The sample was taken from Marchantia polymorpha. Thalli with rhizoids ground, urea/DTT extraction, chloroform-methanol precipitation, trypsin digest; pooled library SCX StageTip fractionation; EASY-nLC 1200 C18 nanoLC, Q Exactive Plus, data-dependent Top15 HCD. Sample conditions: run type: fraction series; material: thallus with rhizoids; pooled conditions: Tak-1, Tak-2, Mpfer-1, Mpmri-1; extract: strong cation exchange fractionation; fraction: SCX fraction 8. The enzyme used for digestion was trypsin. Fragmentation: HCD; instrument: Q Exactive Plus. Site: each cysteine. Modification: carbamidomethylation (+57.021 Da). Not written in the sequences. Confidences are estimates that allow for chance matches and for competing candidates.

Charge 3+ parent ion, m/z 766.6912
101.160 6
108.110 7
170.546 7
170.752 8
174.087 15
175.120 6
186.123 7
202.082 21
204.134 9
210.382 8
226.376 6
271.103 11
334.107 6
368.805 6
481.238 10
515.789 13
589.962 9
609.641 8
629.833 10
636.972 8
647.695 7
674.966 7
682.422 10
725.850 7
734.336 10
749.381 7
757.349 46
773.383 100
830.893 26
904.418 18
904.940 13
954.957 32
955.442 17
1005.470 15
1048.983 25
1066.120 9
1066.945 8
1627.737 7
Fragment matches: a2 174.09, y1 175.12, b2 202.08, b3-H2O 271.10, y10²⁺ 515.79, y15²⁺ 773.38, y16²⁺ 830.89, b17²⁺ 904.42, y18²⁺ 954.96, y19²⁺ 1005.47, y20²⁺ 1048.98
Top hit: NSSTTFDPESSDRKPASGSATR (prob. 90%)
Modifications: none
Elemental formula: C92H148N30O39
Precursor error: -0.1 ppm
Organism: Marchantia polymorpha
Neutral mass: 2297.052 Da
Residues whose order the peaks leave open: N1-S2, T5-F6, P8-D12, R13-S17, G18-T21